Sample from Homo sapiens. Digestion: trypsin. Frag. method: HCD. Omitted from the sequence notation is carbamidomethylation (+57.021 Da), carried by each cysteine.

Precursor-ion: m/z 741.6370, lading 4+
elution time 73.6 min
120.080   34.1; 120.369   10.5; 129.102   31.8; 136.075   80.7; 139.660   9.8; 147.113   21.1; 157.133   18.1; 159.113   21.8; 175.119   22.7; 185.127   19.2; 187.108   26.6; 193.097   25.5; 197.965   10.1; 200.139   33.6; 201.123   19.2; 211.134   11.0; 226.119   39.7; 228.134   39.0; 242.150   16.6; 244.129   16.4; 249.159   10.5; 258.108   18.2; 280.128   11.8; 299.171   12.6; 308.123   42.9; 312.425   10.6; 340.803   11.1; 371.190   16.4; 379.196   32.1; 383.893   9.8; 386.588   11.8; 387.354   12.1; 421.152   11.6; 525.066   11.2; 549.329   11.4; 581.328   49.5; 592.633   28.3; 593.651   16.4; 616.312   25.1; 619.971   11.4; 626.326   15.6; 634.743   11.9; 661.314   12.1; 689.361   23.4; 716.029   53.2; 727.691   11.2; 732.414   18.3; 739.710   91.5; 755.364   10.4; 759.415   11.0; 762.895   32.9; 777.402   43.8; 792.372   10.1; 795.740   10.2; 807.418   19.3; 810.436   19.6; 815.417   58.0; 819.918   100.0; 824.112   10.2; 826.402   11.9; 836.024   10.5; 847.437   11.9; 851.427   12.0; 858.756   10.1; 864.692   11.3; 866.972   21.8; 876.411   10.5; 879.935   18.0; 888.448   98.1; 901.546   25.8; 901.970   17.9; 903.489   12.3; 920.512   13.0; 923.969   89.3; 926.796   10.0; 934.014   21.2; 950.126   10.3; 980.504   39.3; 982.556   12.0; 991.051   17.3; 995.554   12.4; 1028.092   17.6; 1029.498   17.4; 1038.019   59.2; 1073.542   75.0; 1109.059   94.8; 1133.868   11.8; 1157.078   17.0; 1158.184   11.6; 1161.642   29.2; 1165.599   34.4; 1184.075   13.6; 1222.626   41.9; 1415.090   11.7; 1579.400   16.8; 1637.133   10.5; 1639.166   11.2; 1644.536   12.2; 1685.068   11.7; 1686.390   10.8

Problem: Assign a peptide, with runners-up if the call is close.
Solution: VSGYLNLAADLAHNFTDGLAIGASFRGGR
Assignment confidence: 0.90

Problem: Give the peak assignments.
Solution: 175.12: y1+ | 807.42: y8+ | 920.51: y9+ | 1161.64: y12+ | 581.33: y12++ | 689.36: y14++ | 762.90: y15++ | 819.92: y16++ | 888.45: y17++ | 592.63: y17+++ | 923.97: y18++ | 616.31: y18+++ | 980.50: y19++ | 1038.02: y20++ | 1073.54: y21++ | 716.03: y21+++ | 1109.06: y22++ | 739.71: y22+++ | 1165.60: y23++ | 777.40: y23+++ | 1222.63: y24++ | 815.42: y24+++ | 187.11: b2+ | 244.13: b3+ | 903.49: y9-NH3+ | 879.94: y17-NH3++ | 1029.50: y20-NH3++ | 1157.08: y23-NH3++ | 226.12: b3-H2O+ | 159.11: a2+ | 157.13: internal LA-CO | 185.13: internal LA | 200.14: internal LN-CO | 228.13: internal LN | 242.15: internal GLA | 258.11: internal AAD | 299.17: internal NLA | 308.12: internal SGY | 371.19: internal LAAD | 120.08: imm(F) | 136.08: imm(Y)

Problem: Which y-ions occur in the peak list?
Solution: y1, y8, y9, y12, y14, y15, y16, y17, y18, y19, y20, y21, y22, y23 and y24.

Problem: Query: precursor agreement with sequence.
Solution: The calculated m/z is 741.6335, so the error is +4.7 ppm.

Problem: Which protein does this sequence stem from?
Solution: Zinc transporter SLC39A7 (SLC39A7, Q92504), residues 317 to 345.